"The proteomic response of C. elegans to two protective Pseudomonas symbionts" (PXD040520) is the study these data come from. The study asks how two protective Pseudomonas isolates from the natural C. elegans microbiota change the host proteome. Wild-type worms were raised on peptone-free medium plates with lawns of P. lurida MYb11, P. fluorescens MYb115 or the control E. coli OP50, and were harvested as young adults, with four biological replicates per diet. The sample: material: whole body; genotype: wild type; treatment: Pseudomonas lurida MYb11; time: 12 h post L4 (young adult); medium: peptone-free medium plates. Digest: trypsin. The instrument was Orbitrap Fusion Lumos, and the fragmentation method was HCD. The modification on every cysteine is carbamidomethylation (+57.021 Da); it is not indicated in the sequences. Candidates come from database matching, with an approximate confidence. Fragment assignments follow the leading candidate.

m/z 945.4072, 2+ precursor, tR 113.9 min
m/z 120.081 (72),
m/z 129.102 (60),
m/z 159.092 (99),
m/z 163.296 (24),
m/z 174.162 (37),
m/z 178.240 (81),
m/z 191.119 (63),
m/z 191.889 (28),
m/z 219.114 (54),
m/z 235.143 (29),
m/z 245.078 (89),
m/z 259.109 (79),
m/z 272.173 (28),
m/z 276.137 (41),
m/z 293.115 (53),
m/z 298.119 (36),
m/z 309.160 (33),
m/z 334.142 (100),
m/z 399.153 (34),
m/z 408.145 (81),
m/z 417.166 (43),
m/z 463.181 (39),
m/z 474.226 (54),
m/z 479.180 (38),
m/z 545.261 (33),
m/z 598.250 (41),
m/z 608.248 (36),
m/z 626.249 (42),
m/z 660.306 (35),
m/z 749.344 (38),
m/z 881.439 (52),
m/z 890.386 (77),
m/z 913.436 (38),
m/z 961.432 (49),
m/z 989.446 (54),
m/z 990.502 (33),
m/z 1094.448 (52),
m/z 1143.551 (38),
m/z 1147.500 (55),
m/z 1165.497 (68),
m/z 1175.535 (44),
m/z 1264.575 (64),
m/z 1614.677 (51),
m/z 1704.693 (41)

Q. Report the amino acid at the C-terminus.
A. Alanine, A.

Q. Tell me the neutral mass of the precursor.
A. Neutral mass = 2 × (m/z − 1.00728) = 1888.800 Da.

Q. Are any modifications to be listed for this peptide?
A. No reportable modification.

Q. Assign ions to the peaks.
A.
276.137  y2
749.344  y6
1094.448  y9
1165.497  y10
1264.575  y11
219.114  b2
334.142  b3
463.181  b4
626.249  b5
1614.677  b14
961.432  y8-H2O
1147.500  y10-H2O
191.119  a2
598.250  a5
479.180  int. ADEY
120.081  immonium F
159.092  immonium W

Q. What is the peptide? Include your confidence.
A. FADEYVADTEKSEEWA
Estimated probability: 0.99

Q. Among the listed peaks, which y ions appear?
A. y2, y6, y9, y10 and y11.

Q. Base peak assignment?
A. m/z 334.142 = b3; the first 3 residues (FAD), charge 1+.

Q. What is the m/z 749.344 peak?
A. Peak at m/z 749.344, assigned y6: the last 6 residues (KSEEWA), charge 1+.